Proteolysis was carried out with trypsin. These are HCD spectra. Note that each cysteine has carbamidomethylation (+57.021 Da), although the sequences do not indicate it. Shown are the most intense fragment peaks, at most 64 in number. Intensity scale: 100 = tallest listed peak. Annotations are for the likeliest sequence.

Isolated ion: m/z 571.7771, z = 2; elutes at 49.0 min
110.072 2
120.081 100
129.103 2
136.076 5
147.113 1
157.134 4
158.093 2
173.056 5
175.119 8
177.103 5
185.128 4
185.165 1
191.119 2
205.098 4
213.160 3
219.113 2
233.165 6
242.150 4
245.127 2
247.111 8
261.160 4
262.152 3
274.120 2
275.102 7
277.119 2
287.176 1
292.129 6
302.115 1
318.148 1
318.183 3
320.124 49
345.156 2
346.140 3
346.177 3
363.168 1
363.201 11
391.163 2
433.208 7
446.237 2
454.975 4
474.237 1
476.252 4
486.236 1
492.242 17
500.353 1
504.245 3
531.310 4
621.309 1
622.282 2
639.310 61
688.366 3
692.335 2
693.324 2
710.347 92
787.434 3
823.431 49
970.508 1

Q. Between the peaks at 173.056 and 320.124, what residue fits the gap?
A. Peak-to-peak difference 147.068; matches phenylalanine (F), residue mass 147.068.

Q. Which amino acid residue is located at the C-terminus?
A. Arginine (R)

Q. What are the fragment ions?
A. imm F (120.081), internal LA-CO (157.134), y1-NH3 (158.093), b2 (173.056), y1 (175.119), internal GF-CO (177.103), internal LA (185.128), internal AF-CO (191.119), internal GF (205.098), internal AF (219.113), internal FL-CO (233.165), y2-NH3 (245.127), internal FL (261.160), y2 (262.152), internal FQ[Deamidated] (277.119), a3 (292.129), b3-H2O (302.115), internal GFL (318.183), b3 (320.124), y3-NH3 (346.177), y3 (363.201), b4 (433.208), a5 (476.252), b5-H2O (486.236), y4 (492.242), b5 (504.245), y5-NH3 (622.282), y5 (639.310), y6-H2O (692.335), y6-NH3 (693.324), y6 (710.347), y7 (823.431), y8 (970.508)

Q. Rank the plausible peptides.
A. DGFLAFQ[Deamidated]TSR 99%

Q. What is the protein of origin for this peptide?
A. Trafficking protein particle complex subunit 1 (TRAPPC1, Q9Y5R8), residues 59 to 68.